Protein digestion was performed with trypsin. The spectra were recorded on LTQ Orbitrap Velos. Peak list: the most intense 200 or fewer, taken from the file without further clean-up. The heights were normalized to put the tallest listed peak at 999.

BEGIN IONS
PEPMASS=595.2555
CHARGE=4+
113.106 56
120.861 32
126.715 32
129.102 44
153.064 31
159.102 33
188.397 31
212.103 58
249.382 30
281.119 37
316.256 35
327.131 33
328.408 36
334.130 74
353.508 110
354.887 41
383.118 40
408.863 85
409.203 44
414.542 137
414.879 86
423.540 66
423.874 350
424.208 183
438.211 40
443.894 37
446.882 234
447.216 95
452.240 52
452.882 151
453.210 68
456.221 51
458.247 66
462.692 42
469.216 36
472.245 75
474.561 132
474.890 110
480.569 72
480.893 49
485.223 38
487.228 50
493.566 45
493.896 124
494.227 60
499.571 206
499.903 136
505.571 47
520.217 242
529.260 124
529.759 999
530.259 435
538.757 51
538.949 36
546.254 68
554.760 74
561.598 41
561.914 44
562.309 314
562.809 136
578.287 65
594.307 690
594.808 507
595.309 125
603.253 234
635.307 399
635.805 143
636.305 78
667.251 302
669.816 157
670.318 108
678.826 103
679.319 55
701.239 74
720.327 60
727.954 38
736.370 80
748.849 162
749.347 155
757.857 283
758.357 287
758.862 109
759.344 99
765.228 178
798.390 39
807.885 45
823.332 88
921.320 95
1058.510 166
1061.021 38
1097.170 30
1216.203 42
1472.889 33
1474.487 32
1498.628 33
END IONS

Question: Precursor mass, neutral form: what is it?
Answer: 2376.993 Da, found by subtracting 1.00728 from the m/z and multiplying the difference by 4.

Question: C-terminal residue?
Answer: The residue is arginine (R).

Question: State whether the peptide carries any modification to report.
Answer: Yes, it has an iTRAQ 8-plex tag on the N-terminus, oxidation on M13, phosphorylation on S15 and oxidation on M16.

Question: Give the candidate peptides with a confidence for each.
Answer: (itraq8)-DRETHDPNSTGVM(ox)ES(ph)M(ox)R
Assignment confidence: very high

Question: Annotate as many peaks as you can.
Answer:
113.106 tag reporter
153.064 y(2)-NH3(2+)
212.103 internal-PN
327.131 internal-DPN
334.130 y(5)-H3PO4(2+)
353.508 b(6)(3+)
383.118 y(5)(2+)
423.874 b(8)(3+)
424.208 b(8)(3+) iso1
452.882 b(9)(3+)
462.692 y(8)-H3PO4(2+)
472.245 b(5)(2+)
505.571 b(11)(3+)
520.217 y(4)-H3PO4
529.759 b(6)(2+)
530.259 b(6)(2+) iso1
578.287 b(7)(2+)
635.307 b(8)(2+)
635.805 b(8)(2+) iso1
636.305 b(8)(2+) iso2
667.251 y(5)-H3PO4
669.816 b(9)-H2O(2+)
670.318 b(9)-H2O(2+) iso1
678.826 b(9)(2+)
748.849 b(11)-H2O(2+)
749.347 b(11)-H2O(2+) iso1
757.857 b(11)(2+)
758.357 b(11)(2+) iso1
758.862 b(11)(2+) iso2
765.228 y(5)
798.390 b(12)-H2O(2+)
823.332 y(7)-H3PO4
921.320 y(7)
1058.510 b(6)

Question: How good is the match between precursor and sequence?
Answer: We calculate m/z 595.2568, so the error is -2.2 ppm.

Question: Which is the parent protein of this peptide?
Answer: Uncharacterized protein (PTTT1_LOCUS12005, A0A8J9S2W7), residues 137 to 153.

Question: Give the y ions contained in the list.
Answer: y5 and y7.

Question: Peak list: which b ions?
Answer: b5, b6, b7, b8, b9 and b11.